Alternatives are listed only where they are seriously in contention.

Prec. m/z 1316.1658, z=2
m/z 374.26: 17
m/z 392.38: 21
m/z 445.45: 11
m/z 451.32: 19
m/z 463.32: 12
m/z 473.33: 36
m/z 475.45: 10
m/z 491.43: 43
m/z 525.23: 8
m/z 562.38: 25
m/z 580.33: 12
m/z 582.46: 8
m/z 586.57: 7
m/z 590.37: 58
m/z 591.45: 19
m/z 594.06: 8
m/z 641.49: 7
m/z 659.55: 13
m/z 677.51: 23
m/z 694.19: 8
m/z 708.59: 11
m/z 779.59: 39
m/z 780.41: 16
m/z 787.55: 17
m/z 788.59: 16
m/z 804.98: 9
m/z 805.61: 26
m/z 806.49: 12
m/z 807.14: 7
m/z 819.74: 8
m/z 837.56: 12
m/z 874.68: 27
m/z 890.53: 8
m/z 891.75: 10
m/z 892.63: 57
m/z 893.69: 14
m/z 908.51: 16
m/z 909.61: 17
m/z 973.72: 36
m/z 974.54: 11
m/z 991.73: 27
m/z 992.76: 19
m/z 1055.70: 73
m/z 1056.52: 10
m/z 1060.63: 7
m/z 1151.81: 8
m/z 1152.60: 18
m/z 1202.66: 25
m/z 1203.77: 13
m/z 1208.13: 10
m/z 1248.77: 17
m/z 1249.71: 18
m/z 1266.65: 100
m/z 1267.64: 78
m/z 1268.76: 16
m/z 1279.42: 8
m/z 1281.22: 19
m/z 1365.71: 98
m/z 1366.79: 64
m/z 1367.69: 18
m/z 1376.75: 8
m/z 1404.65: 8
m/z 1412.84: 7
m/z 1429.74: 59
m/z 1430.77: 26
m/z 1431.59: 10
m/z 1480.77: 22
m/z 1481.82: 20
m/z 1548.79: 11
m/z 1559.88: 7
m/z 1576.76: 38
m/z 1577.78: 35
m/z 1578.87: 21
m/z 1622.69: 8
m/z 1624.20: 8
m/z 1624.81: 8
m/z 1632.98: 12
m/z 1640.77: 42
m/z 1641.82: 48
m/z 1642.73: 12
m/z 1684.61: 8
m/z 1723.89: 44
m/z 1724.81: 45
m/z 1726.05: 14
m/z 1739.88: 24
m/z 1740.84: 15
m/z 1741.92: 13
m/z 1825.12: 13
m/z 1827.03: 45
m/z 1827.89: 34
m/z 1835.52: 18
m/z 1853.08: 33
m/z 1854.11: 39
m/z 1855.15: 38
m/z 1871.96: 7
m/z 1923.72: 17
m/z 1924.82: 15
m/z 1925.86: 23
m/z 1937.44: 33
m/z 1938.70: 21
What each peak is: [(451.32, "y1"), (580.33, "y2"), (708.59, "y3"), (779.59, "y4"), (908.51, "y5"), (1055.70, "y6"), (1202.66, "y7"), (1365.71, "y8"), (1480.77, "y9"), (1640.77, "y10"), (1739.88, "y11"), (1827.03, "y12"), (392.38, "b1"), (491.43, "b2"), (590.37, "b3"), (677.51, "b4"), (805.61, "b5"), (892.63, "b6"), (991.73, "b7"), (1151.81, "b8"), (1266.65, "b9"), (1429.74, "b10"), (1576.76, "b11"), (1723.89, "b12"), (1853.08, "b13"), (890.53, "y5-H2O"), (1622.69, "y10-H2O"), (473.33, "b2-H2O"), (659.55, "b4-H2O"), (787.55, "b5-H2O"), (874.68, "b6-H2O"), (973.72, "b7-H2O"), (1248.77, "b9-H2O"), (1249.71, "b9-NH3"), (1412.84, "b10-NH3"), (1559.88, "b11-NH3"), (463.32, "a2"), (562.38, "a3 or y2-H2O"), (591.45, "b3 iso1"), (780.41, "y4 iso1"), (806.49, "b5 iso1"), (893.69, "b6 iso1"), (992.76, "b7 iso1"), (1056.52, "y6 iso1"), (1203.77, "y7 iso1"), (1267.64, "b9 iso1"), (1366.79, "y8 iso1"), (1430.77, "b10 iso1"), (1481.82, "y9 iso1"), (1577.78, "b11 iso1"), (1641.82, "y10 iso1"), (1724.81, "b12 iso1"), (1740.84, "y11 iso1"), (1827.89, "y12 iso1"), (1854.11, "b13 iso1")]
Leading candidate: [iTRAQ8plex]-SVVSQSVC[Carbamidomethyl]DYFFEAQEK[iTRAQ8plex], firm, 99%
Modifications: an iTRAQ 8-plex tag on the N-terminus, carbamidomethylation on C8 and an iTRAQ 8-plex tag on K17
Precursor mass error: +0.9 ppm
Share of listed intensity explained: 74%
Cleavages seen: 16 of 16
Precursor neutral mass: 2630.317 Da
Order not shown by the fragments: none

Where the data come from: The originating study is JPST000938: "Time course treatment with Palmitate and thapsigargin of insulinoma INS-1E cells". The specimen is from Rattus rattus. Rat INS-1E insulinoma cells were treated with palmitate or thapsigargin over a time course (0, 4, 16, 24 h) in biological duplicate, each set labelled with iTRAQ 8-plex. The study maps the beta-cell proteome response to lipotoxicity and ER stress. Experimental condition: material: INS-1E insulinoma cells; strain: INS-1E. Enzymatic digestion was performed using trypsin. Note that the data were acquired on LTQ Orbitrap Velos with CID fragmentation. Fragment m/z values are accurate only to about 0.5.